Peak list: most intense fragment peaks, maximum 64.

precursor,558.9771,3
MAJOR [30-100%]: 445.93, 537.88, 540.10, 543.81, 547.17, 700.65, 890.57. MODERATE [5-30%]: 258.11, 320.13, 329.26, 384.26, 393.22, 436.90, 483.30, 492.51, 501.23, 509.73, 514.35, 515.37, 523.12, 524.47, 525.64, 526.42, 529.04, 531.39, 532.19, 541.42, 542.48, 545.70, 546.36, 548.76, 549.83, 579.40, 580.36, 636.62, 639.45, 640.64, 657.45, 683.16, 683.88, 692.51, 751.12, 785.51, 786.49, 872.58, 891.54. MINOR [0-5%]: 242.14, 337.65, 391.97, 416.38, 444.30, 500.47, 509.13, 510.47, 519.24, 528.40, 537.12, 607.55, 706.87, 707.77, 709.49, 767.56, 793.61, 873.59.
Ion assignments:
  416.38 y3+
  579.40 y4+
  692.51 y5+
  793.61 y6+
  890.57 y7+
  445.93 y7++
  509.73 y8++
  709.49 y12++
  258.11 b2+
  657.45 b6+
  785.51 b7+
  393.22 b7++
  492.51 b9++
  872.58 y7-H2O+
  700.65 y12-H2O++
  526.42 b5-H2O+
  639.45 b6-H2O+
  384.26 b7-H2O++
  540.10 b10-H2O++
  751.12 b13++ or y13-H2O++
  580.36 y4+ 13C
  640.64 b6-H2O+ 13C
  786.49 b7+ 13C
  891.54 y7+ 13C
Rank 1: [Carbamidomethyl]-VTQGTLQPTLYQIR - 65%; or none of these - 35%

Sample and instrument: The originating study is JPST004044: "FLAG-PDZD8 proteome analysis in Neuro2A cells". Taxonomy: Mus musculus. The proteins had been digested by trypsin. The instrument used was LTQ Orbitrap. Fragment m/z values are accurate only to about 0.5.